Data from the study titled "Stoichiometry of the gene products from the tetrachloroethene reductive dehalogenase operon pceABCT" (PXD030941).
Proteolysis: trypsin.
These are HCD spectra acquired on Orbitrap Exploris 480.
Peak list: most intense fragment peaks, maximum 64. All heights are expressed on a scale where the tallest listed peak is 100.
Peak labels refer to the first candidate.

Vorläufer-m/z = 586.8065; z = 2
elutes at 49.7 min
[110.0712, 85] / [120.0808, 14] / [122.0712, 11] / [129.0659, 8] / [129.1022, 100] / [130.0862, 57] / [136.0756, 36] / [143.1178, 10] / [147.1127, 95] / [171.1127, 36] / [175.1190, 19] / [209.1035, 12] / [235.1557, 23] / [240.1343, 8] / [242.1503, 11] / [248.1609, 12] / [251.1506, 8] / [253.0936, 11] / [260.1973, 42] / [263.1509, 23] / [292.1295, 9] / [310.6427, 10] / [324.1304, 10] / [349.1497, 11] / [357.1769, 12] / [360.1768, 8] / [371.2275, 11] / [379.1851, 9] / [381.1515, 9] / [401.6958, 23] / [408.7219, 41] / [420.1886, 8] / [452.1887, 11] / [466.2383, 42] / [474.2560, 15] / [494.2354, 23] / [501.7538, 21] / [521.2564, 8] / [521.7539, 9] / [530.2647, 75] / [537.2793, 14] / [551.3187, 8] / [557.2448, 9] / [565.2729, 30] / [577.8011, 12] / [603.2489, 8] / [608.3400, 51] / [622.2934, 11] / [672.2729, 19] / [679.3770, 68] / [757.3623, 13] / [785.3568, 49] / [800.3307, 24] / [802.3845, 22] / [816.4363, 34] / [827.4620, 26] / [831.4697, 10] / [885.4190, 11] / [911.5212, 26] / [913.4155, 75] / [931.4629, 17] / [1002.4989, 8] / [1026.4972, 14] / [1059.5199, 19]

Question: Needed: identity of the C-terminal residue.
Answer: K, that is, lysine.

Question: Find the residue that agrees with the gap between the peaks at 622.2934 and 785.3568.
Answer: Gap: 163.0634 | Match: tyrosine (Y) | Residue mass: 163.0633

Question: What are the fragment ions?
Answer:
- 110.0712: immonium H
- 129.0659: internal-GA
- 129.1022: y1-H2O+
- 130.0862: y1-NH3+
- 136.0756: immonium Y
- 143.1178: a2+
- 147.1127: y1+
- 171.1127: b2+
- 209.1035: internal-HA
- 242.1503: b3+
- 253.0936: internal-DH
- 260.1973: y2+
- 292.1295: internal-YQ
- 324.1304: internal-ADH
- 349.1497: internal-GYQ
- 357.1769: b4+
- 371.2275: y3-NH3+
- 381.1515: internal-GADH
- 408.7219: y7++
- 420.1886: internal-AGYQ
- 466.2383: y8++
- 494.2354: b5+
- 501.7538: y9++
- 521.2564: y10-H2O++
- 521.7539: y10-NH3++
- 530.2647: y10++
- 537.2793: a6+
- 551.3187: y4+
- 565.2729: b6+
- 577.8011: precursor-H2O++
- 608.3400: y5+
- 622.2934: b7+
- 679.3770: y6+
- 757.3623: a8+
- 785.3568: b8+
- 816.4363: y7+
- 885.4190: a9+
- 913.4155: b9+
- 931.4629: y8+
- 1002.4989: y9+
- 1026.4972: b10+
- 1059.5199: y10+

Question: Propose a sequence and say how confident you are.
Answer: LGADHAGYQLK
Confidence: very high, 99%